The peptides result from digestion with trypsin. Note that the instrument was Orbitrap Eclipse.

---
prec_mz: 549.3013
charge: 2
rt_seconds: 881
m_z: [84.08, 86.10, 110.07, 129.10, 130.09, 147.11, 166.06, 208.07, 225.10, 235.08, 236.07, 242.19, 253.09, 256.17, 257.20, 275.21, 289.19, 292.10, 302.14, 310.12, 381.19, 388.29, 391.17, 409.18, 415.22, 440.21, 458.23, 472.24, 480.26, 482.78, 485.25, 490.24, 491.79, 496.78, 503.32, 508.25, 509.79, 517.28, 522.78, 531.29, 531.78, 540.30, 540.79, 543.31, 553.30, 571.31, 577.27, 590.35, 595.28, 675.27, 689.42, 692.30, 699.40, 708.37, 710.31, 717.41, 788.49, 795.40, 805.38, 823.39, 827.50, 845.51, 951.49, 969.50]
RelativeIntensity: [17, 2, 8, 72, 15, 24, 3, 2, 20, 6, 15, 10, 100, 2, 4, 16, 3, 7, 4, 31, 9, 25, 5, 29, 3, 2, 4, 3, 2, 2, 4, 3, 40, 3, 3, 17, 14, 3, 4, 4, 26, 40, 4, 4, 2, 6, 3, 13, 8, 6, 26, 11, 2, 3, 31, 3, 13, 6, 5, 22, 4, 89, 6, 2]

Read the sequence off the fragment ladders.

For the precursor at m/z 549.3013 in charge state 2+, the neutral mass is 1096.588 Da.

With water plus a proton (19.018) as the starting point, the y ladder from the C-terminus reads:
y1 147.11: +128.09 = K
y2 275.21: +128.10 = K
y3 388.29: +113.08 = L/I
y4 503.32: +115.03 = D
y5 590.35: +87.03 = S
y6 689.42: +99.07 = V
y7 788.49: +99.07 = V
y8 845.51: +57.02 = G
Remainder from the last y ion to MH+: 252.09 = a gap that fits D + H (order open)

b series, N-terminal end first, starting from the mass of a proton (1.007):
b2 253.09: +252.08 = a gap that fits D + H (order open)
b3 310.12: +57.03 = G
b4 409.18: +99.06 = V
b5 508.25: +99.07 = V
b6 595.28: +87.03 = S
b7 710.31: +115.03 = D
b8 823.39: +113.08 = L/I
b9 951.49: +128.10 = K
Spacing between the final b ion and MH+ minus water: 128.09 = K

Result: (252.08 Da)GVVSDLKK, incomplete where a mass is shown. Mass does not tell L from I, so L stands for either.

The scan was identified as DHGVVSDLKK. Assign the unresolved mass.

252.08 Da is DH, whose residues add up to 252.086.
The peptide's calculated mass is 1096.588 Da.

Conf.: 99%
Peak annotations:
imm(K-NH3): 84.08
imm(L/I): 86.10
imm(H): 110.07
y1-H2O: 129.10
y1-NH3: 130.09
y1: 147.11
a2: 225.10
b2-H2O: 235.08
int. LK: 242.19
b2: 253.09
int. GVV: 256.17
y2-H2O: 257.20
y2: 275.21
b3-H2O: 292.10
int. VSD: 302.14
b3: 310.12
a4: 381.19
y3: 388.29
b4-H2O: 391.17
b4: 409.18
int. VSDL: 415.22
a5: 480.26
y9-H2O(2+): 482.78
b5-H2O: 490.24
y9(2+): 491.79
y4: 503.32
b5: 508.25
parent-H2O(2+): 540.30
parent-NH3(2+): 540.79
b6-H2O: 577.27
y5: 590.35
b6: 595.28
y6: 689.42
b7-H2O: 692.30
b7: 710.31
y7: 788.49
a8: 795.40
b8-H2O: 805.38
b8: 823.39
y8-H2O: 827.50
y8: 845.51
b9: 951.49